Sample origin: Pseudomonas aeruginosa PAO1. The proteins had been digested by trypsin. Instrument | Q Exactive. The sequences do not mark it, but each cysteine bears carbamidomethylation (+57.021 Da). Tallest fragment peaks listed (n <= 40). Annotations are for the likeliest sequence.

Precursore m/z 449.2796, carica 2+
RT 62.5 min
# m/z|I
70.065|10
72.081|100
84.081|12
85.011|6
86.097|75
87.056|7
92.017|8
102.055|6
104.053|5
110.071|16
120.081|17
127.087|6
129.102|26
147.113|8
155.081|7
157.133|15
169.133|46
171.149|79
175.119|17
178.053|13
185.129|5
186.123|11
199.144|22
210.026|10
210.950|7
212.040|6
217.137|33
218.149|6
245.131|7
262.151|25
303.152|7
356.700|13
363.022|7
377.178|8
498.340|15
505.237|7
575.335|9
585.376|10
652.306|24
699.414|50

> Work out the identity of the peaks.
175.12 y(1) | 498.34 y(4) | 585.38 y(5) | 699.41 y(6) | 199.14 b(2) | 171.15 a(2) | 70.07 imm. P | 72.08 imm. V | 86.10 imm. L/I | 87.06 imm. N

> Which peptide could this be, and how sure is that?
1) VVNSPLLR	very strong

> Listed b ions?
b2.

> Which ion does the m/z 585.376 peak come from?
At m/z 585.376 the ion is y(5), which denotes the last 5 residues (SPLLR), charge 1+.

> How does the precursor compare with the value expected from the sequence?
Expected m/z 449.2795; deviation +0.3 ppm.